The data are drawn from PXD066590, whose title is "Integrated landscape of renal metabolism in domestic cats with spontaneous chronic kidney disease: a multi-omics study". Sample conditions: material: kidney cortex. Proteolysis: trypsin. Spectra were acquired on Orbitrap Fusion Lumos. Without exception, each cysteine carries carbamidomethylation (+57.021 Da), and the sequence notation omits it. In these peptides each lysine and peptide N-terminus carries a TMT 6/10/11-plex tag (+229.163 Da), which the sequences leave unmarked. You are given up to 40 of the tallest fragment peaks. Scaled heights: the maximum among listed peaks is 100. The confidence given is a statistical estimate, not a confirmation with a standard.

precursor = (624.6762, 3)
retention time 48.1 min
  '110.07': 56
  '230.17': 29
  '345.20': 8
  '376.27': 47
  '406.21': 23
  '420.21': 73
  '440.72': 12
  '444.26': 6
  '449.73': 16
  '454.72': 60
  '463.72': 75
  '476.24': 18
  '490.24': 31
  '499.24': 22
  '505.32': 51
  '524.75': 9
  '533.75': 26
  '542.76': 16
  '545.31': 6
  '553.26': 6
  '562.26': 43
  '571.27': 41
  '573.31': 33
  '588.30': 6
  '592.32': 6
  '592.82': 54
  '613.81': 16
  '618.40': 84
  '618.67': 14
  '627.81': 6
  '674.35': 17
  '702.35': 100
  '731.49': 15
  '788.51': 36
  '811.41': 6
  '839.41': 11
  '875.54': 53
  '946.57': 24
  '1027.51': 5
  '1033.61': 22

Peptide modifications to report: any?
Negative.

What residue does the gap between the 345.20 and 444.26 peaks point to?
Difference 99.06, in line with valine (V) (residue mass 99.07).

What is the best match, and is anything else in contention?
DVEEHSASGILEK
Confidence in the match: 0.99

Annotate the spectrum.
702.35 [b4], 618.40 [y3], 463.72 [b6++], 420.21 [b5++], 454.72 [b6-H2O++], 110.07 [H immonium], 875.54 [y6], 505.32 [y2], 376.27 [y1], 562.26 [b9-H2O++], 571.27 [b9++], 788.51 [y5], 573.31 [b3], 490.24 [b7-H2O++], 230.17 [tag ion], 533.75 [b8-H2O++], 946.57 [y7], 1033.61 [y8], 499.24 [b7++], 674.35 [a4], 542.76 [b8++], 731.49 [y4], 618.67 [precursor-H2O+++], 839.41 [b5], 345.20 [b1], 627.81 [b10++], 444.26 [b2], 545.31 [a3], 811.41 [a5]